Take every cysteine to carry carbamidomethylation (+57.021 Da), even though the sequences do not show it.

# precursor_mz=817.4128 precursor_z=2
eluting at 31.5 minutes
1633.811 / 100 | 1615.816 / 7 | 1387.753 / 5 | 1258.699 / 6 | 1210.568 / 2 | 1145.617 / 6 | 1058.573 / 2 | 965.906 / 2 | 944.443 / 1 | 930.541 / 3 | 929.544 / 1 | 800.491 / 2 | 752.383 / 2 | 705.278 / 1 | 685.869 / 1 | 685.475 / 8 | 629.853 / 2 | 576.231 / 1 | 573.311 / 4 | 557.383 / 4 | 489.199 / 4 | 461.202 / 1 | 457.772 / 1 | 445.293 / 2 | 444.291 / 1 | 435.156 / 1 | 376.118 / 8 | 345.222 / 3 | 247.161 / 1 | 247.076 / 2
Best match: MDELSEEDKLVVAR (prob. 99%)
Monoisotopic mass: 1632.8029 Da
Mass error: +5.0 ppm
Share of listed intensity explained: 88%
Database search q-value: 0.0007
Protein's organism: Caulobacter vibrioides
Termini: one end was not made by the enzyme
Ion assignments: 345.22 y3; 444.29 y4; 557.38 y5; 685.48 y6; 800.49 y7; 929.54 y8; 1058.57 y9; 1145.62 y10; 573.31 y10^2+; 1258.70 y11; 629.85 y11^2+; 1387.75 y12; 247.08 b2; 376.12 b3; 489.20 b4; 576.23 b5; 705.28 b6; 685.87 y12-NH3^2+; 1633.81 p

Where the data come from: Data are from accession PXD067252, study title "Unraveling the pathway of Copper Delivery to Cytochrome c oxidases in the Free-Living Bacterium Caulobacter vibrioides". Species: Caulobacter vibrioides NA1000. The sample: strain: NA1000; material: whole cells. For digestion, trypsin was used. Instrument for these spectra: timsTOF Pro.